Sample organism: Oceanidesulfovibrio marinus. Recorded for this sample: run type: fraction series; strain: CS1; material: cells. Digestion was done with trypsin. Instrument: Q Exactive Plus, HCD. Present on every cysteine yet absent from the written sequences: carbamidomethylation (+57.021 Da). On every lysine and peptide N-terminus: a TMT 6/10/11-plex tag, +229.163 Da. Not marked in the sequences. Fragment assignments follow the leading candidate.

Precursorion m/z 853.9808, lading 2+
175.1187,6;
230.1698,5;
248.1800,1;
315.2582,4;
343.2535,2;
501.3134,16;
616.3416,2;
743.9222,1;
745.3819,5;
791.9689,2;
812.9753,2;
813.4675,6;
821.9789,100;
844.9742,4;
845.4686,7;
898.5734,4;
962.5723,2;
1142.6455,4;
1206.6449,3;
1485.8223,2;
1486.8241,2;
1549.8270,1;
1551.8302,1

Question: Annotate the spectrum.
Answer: 175.1187 (y_1), 230.1698 (whole tag), 315.2582 (a_1), 343.2535 (b_1), 501.3134 (y_4), 616.3416 (y_5), 745.3819 (y_6), 821.9789 (parent-CH4SO^2), 844.9742 (parent-H2O^2), 845.4686 (parent-NH3^2), 898.5734 (b_4-CH4SO), 962.5723 (b_4), 1142.6455 (b_6-CH4SO), 1206.6449 (b_6)

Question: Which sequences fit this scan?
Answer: IM(+15.99)KDEDLVNR
Confidence: confident, 99%
Close rivals: n/a

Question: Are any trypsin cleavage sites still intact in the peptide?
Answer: 1 missed: after K3.

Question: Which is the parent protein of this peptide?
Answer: Acetylornithine aminotransferase (argD, A0A6P1ZEB4), residues 300 to 309.

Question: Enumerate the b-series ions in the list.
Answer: b1, b4 and b6.

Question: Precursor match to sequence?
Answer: We calculate m/z 853.9792, so the error is +1.9 ppm.